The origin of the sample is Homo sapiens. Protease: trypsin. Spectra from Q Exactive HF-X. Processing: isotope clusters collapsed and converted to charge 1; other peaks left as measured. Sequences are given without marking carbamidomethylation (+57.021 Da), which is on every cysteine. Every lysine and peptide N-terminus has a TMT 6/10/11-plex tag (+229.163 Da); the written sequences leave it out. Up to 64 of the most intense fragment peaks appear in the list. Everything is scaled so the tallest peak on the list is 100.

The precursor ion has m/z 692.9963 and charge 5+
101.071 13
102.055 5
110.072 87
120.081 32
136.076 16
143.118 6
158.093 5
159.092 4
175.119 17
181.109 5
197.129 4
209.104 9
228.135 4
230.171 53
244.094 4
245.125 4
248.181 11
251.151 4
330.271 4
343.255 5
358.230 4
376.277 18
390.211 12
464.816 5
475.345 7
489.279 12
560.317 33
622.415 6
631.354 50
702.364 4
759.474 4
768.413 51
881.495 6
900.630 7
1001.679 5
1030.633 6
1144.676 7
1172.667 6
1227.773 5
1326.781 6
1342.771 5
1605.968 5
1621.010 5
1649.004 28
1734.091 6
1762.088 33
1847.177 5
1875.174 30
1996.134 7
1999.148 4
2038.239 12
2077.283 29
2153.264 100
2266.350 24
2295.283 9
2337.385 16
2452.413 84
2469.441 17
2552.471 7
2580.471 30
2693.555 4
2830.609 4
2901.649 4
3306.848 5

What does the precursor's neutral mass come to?
3459.945 Da, from (m/z − 1.00728) × 5.

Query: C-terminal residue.
Arginine (R)

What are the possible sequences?
* GLKSGENFKLLYDLADQLHAAVGASR (prob. 0.99)

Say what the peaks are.
175.119,y1
390.211,y4
489.279,y5
560.317,y6
631.354,y7
768.413,y8
881.495,y9
1030.633,b6
1144.676,b7
1649.004,b9
1762.088,b10
1875.174,b11
2038.239,b12
2153.264,b13
2266.350,b14
2337.385,b15
2452.413,b16
2580.471,b17
2693.555,b18
2830.609,b19
2901.649,b20
158.093,y1-NH3
245.125,y2-NH3
1621.010,a9
1734.091,a10
1847.177,a11
2552.471,a17
181.109,HA-CO internal
209.104,HA internal
228.135,AVG internal
244.094,EN internal
251.151,LH internal
101.071,Imm-Q
102.055,Imm-E
110.072,Imm-H
120.081,Imm-F
136.076,Imm-Y
230.171,cleaved tag